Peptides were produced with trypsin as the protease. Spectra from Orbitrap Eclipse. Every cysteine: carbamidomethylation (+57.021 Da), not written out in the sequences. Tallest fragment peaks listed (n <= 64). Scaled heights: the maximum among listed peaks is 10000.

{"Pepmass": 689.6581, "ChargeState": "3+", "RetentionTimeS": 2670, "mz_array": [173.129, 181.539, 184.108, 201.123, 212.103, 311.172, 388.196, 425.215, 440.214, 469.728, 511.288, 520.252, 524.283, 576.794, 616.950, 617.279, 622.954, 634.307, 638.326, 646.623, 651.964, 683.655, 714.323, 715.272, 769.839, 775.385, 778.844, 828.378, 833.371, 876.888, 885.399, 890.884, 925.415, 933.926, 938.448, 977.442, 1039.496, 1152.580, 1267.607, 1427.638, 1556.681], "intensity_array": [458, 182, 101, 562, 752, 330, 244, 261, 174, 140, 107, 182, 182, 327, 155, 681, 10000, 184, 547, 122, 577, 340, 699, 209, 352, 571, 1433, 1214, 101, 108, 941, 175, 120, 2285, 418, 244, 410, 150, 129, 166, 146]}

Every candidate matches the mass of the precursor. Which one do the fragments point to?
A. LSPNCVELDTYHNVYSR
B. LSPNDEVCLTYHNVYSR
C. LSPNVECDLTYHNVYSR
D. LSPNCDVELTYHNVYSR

C, LSPNVECDLTYHNVYSR. In terms of matched b and y ions, the counts are 16 for A, 16 for B, 23 for C and 16 for D.

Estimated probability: 0.99
Identified fragments:
- y3, 425.215
- y4, 524.283
- y5, 638.326
- y6, 775.385
- y6 2+, 388.196
- y7, 938.448
- y7 2+, 469.728
- y8, 1039.496
- y8 2+, 520.252
- y9, 1152.580
- y9 2+, 576.794
- y10, 1267.607
- y10 2+, 634.307
- y11, 1427.638
- y11 2+, 714.323
- y12, 1556.681
- y12 2+, 778.844
- y13 2+, 828.378
- y14 2+, 885.399
- y15 2+, 933.926
- y15 3+, 622.954
- y16 2+, 977.442
- y16 3+, 651.964
- b2, 201.123
- b5, 511.288
- y12-H2O 2+, 769.839
- y14-NH3 2+, 876.888
- y15-NH3 2+, 925.415
- a2, 173.129
- p-H2O 3+, 683.655
- int(PN-CO), 184.108
- int(PN), 212.103
- int(PNV), 311.172
- int(PNVE), 440.214
- int(PNVECD), 715.272